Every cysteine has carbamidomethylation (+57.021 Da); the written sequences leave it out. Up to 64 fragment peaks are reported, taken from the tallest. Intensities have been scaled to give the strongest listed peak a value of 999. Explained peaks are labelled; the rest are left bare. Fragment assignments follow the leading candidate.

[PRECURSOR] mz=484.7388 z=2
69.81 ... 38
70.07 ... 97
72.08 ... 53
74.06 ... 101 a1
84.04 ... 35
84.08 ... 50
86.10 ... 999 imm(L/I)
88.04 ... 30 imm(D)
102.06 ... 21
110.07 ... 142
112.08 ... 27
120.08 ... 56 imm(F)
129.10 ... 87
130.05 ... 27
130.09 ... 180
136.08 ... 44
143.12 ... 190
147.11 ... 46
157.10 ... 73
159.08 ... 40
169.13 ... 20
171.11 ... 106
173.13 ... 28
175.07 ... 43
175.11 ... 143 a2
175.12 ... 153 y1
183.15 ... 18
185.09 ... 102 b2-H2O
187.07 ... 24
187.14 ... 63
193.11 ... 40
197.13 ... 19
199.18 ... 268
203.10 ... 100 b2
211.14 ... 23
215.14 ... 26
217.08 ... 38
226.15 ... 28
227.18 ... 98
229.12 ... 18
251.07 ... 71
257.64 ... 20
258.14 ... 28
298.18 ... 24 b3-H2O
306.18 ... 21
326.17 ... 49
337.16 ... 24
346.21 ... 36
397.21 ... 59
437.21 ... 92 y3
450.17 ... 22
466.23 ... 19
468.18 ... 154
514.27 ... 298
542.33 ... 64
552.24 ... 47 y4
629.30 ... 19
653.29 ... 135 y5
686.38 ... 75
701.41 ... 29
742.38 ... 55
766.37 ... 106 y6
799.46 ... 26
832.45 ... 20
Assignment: TTLTDFDR
Assignment confidence: confident
Runners-up: none in contention
Mods: none
Formula: C41H65N11O16
Matched intensity: 40%
Order not fixed by the main ion series: F6-D7

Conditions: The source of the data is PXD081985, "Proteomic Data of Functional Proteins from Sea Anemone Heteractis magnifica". Recorded for this sample: organism: Heteractis magnifica; material: tentacle tissue. Protein digestion was performed with trypsin. Mass spectrometer Q Exactive, fragmentation HCD.